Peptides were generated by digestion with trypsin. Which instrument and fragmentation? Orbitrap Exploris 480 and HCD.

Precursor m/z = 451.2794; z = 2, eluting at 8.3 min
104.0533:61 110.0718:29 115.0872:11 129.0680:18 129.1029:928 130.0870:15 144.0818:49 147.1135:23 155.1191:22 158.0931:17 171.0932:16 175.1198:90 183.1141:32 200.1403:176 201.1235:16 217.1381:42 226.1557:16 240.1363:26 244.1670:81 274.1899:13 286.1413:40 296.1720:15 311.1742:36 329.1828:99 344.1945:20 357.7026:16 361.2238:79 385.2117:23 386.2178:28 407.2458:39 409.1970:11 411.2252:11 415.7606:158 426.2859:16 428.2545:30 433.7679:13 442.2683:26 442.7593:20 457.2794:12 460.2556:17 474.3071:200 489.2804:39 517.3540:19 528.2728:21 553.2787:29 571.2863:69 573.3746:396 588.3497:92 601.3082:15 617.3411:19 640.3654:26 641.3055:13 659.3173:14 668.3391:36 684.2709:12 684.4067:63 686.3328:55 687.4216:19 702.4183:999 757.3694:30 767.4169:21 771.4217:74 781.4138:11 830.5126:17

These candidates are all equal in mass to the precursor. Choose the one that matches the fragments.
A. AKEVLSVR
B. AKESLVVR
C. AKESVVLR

Select A (AKEVLSVR).

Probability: 99%
Matched peaks: 158.09 -> y1-NH3 | 175.12 -> y1 | 183.11 -> b2-NH3 | 200.14 -> b2 | 201.12 -> int. LS | 274.19 -> y2 | 311.17 -> b3-H2O | 329.18 -> b3 | 344.19 -> y3-NH3 | 361.22 -> y3 | 407.25 -> y7-NH3++ | 411.23 -> b4-NH3 | 415.76 -> y7++ | 428.25 -> b4 | 442.27 -> prec-H2O++ | 457.28 -> y4-NH3 | 474.31 -> y4 | 573.37 -> y5 | 684.41 -> y6-H2O | 702.42 -> y6 | 830.51 -> y7
Further peaks fit a co-eluting peptide: EGRLDPVVGREK (3+, m/z 452.25): 147.11 -> y1 | 489.28 -> y4 | 571.29 -> b5 | 588.35 -> y5 | 668.34 -> b6 | 687.42 -> y6